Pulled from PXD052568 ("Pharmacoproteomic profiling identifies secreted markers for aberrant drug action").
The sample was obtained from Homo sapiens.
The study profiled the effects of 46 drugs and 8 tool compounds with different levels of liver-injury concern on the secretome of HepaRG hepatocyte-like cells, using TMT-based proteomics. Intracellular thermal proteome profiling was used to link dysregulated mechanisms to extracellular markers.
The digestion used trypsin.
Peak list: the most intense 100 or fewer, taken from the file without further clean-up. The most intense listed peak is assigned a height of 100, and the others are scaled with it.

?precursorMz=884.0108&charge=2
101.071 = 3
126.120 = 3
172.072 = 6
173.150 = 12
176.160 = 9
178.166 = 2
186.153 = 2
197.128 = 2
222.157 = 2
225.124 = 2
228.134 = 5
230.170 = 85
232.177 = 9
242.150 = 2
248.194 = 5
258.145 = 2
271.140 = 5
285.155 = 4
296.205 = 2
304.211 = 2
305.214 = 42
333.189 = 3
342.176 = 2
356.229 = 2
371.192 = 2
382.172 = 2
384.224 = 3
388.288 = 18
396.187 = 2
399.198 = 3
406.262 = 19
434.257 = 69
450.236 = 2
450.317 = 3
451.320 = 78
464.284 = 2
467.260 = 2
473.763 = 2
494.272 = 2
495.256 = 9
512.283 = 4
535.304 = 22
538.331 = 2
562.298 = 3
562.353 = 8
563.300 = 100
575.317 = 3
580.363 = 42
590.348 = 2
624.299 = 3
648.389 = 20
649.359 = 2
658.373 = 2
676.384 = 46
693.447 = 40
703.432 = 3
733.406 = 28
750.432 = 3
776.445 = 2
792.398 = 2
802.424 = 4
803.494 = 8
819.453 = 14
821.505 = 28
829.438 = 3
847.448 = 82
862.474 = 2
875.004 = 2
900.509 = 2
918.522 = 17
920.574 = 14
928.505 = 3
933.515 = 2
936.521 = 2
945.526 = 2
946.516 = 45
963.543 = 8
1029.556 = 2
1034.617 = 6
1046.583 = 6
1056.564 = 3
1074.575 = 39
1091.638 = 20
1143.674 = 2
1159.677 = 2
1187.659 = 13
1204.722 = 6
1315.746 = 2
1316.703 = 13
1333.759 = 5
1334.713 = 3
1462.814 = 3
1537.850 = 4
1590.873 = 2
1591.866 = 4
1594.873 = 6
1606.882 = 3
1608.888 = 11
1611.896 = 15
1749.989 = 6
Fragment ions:
ion	m/z
y1	451.320
y2	580.363
y3	693.447
y4	821.505
y5	920.574
y6	1034.617
y7	1091.638
y8	1204.722
y9	1333.759
b1	434.257
b2	563.300
b3	676.384
b4	733.406
b5	847.448
b6	946.516
b7	1074.575
b8	1187.659
b9	1316.703
y2-H2O	562.353
y4-H2O	803.494
y9-H2O	1315.746
b3-H2O	658.373
b5-H2O	829.438
b6-H2O	928.505
b7-H2O	1056.564
a1	406.262
a2	535.304
a3	648.389
a5	819.453
a6	918.522
a7	1046.583
prec-H2O^2	875.004
int. GN	172.072
int. VQ	228.134
int. QL	242.150
int. GNV	271.140
int. IGN	285.155
int. NVQ	342.176
int. QLE	371.192
int. IGNV	384.224
int. GNVQ	399.198
imm Q	101.071
tag ion	305.214
tag reporter	126.120
Leading candidate: (tmtpro)-EEIGNVQLEK(tmtpro) (prob. 99%)
Modifications: a TMTpro tag on the N-terminus and a TMTpro tag on K10 | Molecular formula: C65[13C]14H133N15[15N]4O25 | Mass error: -0.0 ppm | Explained intensity: 75%